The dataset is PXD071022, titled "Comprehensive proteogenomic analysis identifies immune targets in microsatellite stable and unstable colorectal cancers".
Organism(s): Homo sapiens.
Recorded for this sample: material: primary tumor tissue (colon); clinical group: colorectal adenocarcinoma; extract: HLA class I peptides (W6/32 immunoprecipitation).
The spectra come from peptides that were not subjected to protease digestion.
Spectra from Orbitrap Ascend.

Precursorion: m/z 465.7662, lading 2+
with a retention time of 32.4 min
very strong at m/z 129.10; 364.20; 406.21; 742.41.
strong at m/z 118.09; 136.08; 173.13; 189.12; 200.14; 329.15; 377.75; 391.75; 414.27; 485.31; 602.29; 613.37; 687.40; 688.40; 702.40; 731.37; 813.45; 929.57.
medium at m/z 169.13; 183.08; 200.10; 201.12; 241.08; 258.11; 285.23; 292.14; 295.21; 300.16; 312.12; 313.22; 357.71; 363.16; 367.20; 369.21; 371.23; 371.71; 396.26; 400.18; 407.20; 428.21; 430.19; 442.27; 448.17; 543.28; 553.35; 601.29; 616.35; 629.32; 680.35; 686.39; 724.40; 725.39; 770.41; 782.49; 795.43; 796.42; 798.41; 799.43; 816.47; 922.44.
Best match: AKITAQEAV - firm
Modified residues: none | Chemical formula: C40H71N11O14 | Monoisotopic mass: 929.5182 Da | Matched intensity: 37% | Backbone bonds with an ion: 7 of 8 | Protein match: Poly(U)-binding-splicing factor PUF60 (PUF60, Q9UHX1) | Precursor neutral mass: 929.518 Da | Order not shown by the fragments: A1-K2
Annotation: 118.09 y1, 189.12 y2, 200.14 b2, 285.23 a3, 295.21 b3-H2O, 300.16 y3-H2O, 313.22 b3, 329.15 internal-AQE, 371.71 b7(2+), 396.26 b4-H2O, 400.18 internal-AQEA, 414.27 b4, 428.21 y4-H2O, 430.19 internal-TAQE, 485.31 b5, 601.29 y6-NH3, 613.37 b6, 724.40 b7-H2O, 725.39 b7-NH3, 742.41 b7, 795.43 b8-H2O, 796.42 b8-NH3, 813.45 b8